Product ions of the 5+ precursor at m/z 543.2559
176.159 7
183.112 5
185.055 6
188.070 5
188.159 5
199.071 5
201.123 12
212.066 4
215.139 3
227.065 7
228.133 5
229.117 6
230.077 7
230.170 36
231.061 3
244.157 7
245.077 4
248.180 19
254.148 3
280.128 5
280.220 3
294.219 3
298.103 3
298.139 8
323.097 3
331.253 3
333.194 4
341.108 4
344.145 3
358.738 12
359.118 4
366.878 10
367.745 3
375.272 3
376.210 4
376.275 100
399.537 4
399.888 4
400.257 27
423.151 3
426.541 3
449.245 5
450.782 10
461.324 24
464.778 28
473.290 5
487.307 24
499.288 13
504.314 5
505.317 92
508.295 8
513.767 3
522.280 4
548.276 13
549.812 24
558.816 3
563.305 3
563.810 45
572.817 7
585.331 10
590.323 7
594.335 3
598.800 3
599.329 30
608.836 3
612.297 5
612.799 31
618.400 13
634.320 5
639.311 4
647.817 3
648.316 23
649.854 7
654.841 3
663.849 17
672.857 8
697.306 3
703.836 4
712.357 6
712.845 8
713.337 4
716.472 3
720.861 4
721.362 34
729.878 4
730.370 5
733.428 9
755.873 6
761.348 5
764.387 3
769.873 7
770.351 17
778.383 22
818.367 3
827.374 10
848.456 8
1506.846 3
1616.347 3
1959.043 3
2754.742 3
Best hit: [TMT6plex]-K[TMT6plex]ET[Phospho]ES[Phospho]EAEDNLDDLEK[TMT6plex]
Probability correct: 99%
Modified residues: a TMT 6/10/11-plex tag on the N-terminus, a TMT 6/10/11-plex tag on K1, phosphorylation on T3, phosphorylation on S5 and a TMT 6/10/11-plex tag on K16 | Chemical formula: C99[13C]12H183N22[15N]3O48P2 | Calculated mass: 2711.2436 Da | Error: -0.2 ppm | Explained intensity: 51% | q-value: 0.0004 | Organism: Homo sapiens | Measured neutral mass: 2711.243 Da
Ion assignments:
376.275	y1
505.317	y2
618.400	y3
733.428	y4
848.456	y5
294.219	b1^2
716.472	b2
358.738	b2^2
449.245	b3^2
513.767	b4^2
697.306	b7^2
487.307	y2-18
244.157	y2-18^2
400.257	b3-98^2
464.778	b4-98^2
548.276	b5-98^2
612.799	b6-98^2
648.316	b7-98^2
712.845	b8-98^2
770.351	b9-98^2
827.374	b10-98^2
201.123	LD-28 internal
227.065	ED-18 internal
228.133	NL internal
229.117	LD internal
230.077	DN internal
231.061	DD internal
245.077	ED internal
341.108	EDN-18 internal
344.145	LDD internal
359.118	EDN internal
230.170	whole tag

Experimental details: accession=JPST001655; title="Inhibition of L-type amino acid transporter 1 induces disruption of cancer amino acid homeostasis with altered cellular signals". Sampled organism(s): Homo sapiens. Recorded for this sample: material: biliary tract cancer cells; strain: KKU-055; time: 30 min; extract: Fe(III)-IMAC phosphopeptide enrichment. Digested with trypsin. Note that the instrument was Q Exactive.